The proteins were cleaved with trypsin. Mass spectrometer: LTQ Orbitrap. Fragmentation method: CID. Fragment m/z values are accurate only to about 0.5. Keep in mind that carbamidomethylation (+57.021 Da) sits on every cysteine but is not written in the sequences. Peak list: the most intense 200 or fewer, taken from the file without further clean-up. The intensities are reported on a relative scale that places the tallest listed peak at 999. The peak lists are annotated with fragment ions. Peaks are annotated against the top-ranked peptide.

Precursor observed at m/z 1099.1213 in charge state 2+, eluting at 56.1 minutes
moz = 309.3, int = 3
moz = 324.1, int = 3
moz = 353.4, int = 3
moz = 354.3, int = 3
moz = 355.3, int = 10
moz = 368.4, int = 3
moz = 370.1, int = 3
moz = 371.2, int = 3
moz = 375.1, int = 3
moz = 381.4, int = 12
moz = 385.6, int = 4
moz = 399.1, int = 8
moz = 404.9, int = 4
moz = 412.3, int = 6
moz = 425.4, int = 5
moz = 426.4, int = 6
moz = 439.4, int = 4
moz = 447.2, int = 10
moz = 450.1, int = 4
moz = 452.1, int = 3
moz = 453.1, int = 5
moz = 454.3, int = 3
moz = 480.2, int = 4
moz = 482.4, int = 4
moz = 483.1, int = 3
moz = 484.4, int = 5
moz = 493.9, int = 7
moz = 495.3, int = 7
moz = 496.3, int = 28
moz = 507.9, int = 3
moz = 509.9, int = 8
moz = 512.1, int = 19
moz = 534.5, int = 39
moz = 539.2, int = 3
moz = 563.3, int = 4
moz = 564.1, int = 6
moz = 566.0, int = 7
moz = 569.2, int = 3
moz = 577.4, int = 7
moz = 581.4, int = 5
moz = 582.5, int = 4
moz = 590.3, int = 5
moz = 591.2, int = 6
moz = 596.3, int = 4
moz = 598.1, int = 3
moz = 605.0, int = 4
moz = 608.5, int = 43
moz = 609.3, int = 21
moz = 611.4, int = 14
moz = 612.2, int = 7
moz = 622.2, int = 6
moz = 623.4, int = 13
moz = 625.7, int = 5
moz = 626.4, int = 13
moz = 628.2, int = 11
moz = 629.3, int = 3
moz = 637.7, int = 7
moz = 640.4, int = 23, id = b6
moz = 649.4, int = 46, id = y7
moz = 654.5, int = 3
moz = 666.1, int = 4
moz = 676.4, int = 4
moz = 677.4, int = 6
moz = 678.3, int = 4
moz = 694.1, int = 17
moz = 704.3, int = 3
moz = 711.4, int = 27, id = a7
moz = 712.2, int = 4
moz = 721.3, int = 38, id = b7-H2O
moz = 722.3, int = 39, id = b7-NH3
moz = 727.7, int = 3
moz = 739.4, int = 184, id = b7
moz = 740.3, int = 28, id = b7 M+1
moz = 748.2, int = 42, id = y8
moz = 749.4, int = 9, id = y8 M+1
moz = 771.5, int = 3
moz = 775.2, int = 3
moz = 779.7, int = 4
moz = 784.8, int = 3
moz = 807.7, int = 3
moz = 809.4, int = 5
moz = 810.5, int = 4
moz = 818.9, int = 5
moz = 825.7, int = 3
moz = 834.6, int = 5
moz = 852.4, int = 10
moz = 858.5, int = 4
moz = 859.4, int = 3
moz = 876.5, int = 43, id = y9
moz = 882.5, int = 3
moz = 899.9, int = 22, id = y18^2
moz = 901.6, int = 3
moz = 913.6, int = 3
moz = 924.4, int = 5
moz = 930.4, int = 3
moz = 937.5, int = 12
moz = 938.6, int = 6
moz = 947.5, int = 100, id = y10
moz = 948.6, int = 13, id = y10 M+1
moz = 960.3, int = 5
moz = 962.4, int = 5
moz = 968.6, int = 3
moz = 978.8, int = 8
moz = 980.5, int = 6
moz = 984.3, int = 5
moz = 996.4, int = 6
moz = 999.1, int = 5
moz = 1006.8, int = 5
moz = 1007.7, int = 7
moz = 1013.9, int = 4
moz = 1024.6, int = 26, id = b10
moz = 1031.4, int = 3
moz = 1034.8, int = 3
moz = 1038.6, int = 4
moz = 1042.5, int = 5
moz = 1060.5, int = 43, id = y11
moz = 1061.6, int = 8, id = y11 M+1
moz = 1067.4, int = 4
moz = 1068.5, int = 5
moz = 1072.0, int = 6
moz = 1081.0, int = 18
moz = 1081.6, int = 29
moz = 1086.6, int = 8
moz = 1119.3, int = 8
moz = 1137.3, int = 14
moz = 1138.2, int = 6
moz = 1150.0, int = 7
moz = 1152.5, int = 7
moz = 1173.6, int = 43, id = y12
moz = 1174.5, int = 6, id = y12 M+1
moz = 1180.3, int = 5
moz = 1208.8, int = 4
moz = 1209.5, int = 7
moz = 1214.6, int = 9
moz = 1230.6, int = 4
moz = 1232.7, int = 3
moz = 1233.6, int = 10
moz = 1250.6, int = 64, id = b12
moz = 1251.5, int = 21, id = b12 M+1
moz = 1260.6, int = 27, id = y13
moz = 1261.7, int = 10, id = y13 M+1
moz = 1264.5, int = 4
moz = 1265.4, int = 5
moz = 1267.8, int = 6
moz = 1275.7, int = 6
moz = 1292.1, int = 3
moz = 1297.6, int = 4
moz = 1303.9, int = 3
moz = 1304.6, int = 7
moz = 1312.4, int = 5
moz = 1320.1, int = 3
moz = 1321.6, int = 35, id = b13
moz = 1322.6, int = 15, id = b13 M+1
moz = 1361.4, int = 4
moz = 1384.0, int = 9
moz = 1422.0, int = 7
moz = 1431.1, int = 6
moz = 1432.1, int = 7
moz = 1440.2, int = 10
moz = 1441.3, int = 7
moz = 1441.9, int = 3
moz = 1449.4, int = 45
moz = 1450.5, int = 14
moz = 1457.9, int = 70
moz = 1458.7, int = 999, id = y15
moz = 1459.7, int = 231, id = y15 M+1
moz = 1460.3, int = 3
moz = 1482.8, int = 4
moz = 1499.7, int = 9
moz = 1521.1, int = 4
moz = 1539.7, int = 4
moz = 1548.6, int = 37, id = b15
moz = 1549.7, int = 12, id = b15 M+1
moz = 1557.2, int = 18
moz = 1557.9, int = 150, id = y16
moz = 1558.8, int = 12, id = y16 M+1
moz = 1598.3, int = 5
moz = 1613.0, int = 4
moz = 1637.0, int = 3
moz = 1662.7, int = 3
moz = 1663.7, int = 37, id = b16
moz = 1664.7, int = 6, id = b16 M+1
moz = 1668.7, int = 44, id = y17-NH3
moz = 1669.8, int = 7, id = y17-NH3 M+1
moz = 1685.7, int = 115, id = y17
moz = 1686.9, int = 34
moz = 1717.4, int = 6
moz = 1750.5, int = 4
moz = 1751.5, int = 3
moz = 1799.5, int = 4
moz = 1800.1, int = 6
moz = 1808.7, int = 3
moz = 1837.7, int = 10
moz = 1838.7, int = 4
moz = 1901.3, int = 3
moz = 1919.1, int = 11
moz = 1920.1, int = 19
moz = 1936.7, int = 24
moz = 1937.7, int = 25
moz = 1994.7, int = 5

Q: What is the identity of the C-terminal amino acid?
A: Lysine (K)

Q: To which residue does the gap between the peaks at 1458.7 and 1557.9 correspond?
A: The gap comes to 99.2. The residue that fits is valine (V), residue mass 99.1.

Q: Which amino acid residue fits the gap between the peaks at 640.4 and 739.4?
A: The observed gap, 99.0, agrees with the residue mass of valine (V), 99.1.

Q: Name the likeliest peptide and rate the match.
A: GIDLIQVPTSLLAQVDSSVGGK, probability 90%

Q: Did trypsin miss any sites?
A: There are none.

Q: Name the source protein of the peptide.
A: 3-dehydroquinate synthase (aroB, A0A5D0WNC4, Acetobacterium wieringae), residues 123 to 144.

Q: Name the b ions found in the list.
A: b6, b7, b10, b12, b13, b15 and b16.

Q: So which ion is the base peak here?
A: It is y15 at m/z 1458.7: the last 15 residues (PTSLLAQVDSSVGGK), charge 1+.